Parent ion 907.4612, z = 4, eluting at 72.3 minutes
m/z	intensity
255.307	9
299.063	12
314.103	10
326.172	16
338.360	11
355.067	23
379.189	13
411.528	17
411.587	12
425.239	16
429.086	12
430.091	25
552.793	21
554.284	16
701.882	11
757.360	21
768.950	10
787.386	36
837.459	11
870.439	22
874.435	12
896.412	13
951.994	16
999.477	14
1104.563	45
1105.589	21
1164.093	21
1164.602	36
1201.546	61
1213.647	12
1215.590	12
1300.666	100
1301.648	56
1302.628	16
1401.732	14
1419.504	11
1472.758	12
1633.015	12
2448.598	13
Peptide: RQQENTIESDVPIDVETVTATPVPLYDNQKAR
Estimated confidence: 0.90
Modified residues: none; Mass error: -1.8 ppm; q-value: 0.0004; Taxon: Mus musculus
Annotated peaks: internal-PID = 326.172 | b(6)++ = 379.189 | internal-DVPI = 425.239 | y(9)++ = 552.793 | b(6) = 757.360 | b(7) = 870.439 | y(17)++ = 951.994 | b(8) = 999.477 | y(9) = 1104.563 | b(21)++ = 1164.093 | b(21)++ 13C = 1164.602 | b(10) = 1201.546 | y(22)++ = 1213.647 | b(24)-H2O++ = 1301.648 | y(12) = 1401.732 | y(13) = 1472.758

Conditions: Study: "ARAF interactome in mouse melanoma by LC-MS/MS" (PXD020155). Sample organism: Mus musculus. The study asks which proteins bind ARAF in NRAS-mutated mouse melanoma cells. Endogenous ARAF was immunoprecipitated from ARAF-only cells (BRAF and CRAF double knockout, 5 replicates) and from control cells with shRNA knockdown of ARAF (4 replicates). The immune complexes were compared by label-free quantitative LC-MS/MS. Experimental condition: strain: NRAS-mutated mouse melanoma cells; material: cultured melanoma cells; medium: HAM F-12 with 10% fetal bovine serum; extract: anti-ARAF immunoprecipitation, on-bead tryptic digest. enzyme=trypsin. Which instrument and fragmentation? Q Exactive HF-X and HCD.